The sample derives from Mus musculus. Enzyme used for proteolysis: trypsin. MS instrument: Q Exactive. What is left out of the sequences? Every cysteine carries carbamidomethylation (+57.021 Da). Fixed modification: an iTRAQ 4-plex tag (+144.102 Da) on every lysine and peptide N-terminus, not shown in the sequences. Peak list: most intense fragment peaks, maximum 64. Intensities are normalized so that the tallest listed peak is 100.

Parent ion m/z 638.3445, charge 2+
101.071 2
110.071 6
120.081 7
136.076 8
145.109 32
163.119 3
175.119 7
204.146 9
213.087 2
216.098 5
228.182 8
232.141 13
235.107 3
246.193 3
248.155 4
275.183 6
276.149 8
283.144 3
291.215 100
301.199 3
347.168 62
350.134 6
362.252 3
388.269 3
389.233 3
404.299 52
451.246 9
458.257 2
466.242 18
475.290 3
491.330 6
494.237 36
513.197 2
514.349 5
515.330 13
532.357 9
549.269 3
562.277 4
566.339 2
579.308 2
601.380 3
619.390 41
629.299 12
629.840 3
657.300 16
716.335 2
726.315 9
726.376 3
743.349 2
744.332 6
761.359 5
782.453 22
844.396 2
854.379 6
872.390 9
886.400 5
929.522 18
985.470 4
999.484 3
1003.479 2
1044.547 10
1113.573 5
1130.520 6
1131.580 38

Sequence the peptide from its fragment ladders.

Neutral mass 1274.674 Da (precursor m/z 638.3445, 2+).

y ladder, read from the C-terminal end, beginning with water plus a proton (19.018):
y1 291.215: +272.197 = K(+144.10)
y2 404.299: +113.084 = L/I
y3 532.357: +128.058 = Q
y4 619.390: +87.033 = S
y5 782.453: +163.063 = Y
y6 929.522: +147.069 = F
y7 1044.547: +115.025 = D
Gap from the last y ion to MH+: 231.13 = S with the terminal +144.10

From a start of one proton (1.007), the b ions read from the N-terminal end:
b1 232.141: +231.134 = S with the terminal +144.10
b2 347.168: +115.027 = D
b3 494.237: +147.069 = F
b4 657.300: +163.063 = Y
b5 744.332: +87.032 = S
b6 872.390: +128.058 = Q
b7 985.470: +113.080 = L/I
Mass difference, last b ion to MH+ minus H2O: 272.20 = K(+144.10)

Calculated mass 1274.675 Da; matched peptide SDFYSQLK. The ladders do not distinguish L from I.

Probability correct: 0.99
Ion assignments:
101.071  imm Q
120.081  imm F
136.076  imm Y
145.109  whole tag
204.146  a(1)
216.098  internal SQ
232.141  b(1)
291.215  y(1)
347.168  b(2)
404.299  y(2)
466.242  a(3)
494.237  b(3)
513.197  internal DFYS
514.349  y(3)-H2O
515.330  y(3)-NH3
532.357  y(3)
601.380  y(4)-H2O
619.390  y(4)
657.300  b(4)
716.335  a(5)
726.315  b(5)-H2O
744.332  b(5)
782.453  y(5)
844.396  a(6)
854.379  b(6)-H2O
872.390  b(6)
929.522  y(6)
985.470  b(7)
1044.547  y(7)